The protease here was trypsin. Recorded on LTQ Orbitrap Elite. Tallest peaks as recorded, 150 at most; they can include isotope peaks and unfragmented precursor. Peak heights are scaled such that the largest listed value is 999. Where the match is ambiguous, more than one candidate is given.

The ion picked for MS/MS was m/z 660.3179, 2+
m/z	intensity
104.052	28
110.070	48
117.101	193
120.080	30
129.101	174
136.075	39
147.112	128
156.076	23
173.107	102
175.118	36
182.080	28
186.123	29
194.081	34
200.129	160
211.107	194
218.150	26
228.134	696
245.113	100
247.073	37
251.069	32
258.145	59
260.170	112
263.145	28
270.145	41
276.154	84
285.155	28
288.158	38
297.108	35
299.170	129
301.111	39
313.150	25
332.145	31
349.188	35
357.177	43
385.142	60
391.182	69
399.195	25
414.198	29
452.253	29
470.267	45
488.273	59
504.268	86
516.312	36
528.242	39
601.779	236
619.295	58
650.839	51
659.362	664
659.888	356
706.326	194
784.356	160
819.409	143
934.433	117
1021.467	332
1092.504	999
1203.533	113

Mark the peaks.
y1 = 147.112, y2 = 276.154, y3 = 391.182, y4 = 504.268, y5 = 619.295, y6 = 706.326, y7 = 819.409, y8 = 934.433, y9 = 1021.467, y10 = 1092.504, b2 = 228.134, b3 = 299.170, y1-H2O = 129.101, y2-H2O = 258.145, y11-NH3 = 1203.533, y11-H2O++ = 601.779, b2-NH3 = 211.107

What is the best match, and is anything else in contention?
VQASDLSDLDEK (very strong, 99%)

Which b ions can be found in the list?
b2 and b3.

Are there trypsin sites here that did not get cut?
No.

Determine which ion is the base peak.
Peak m/z 1092.504 -> y10: the last 10 residues (ASDLSDLDEK), charge 1+.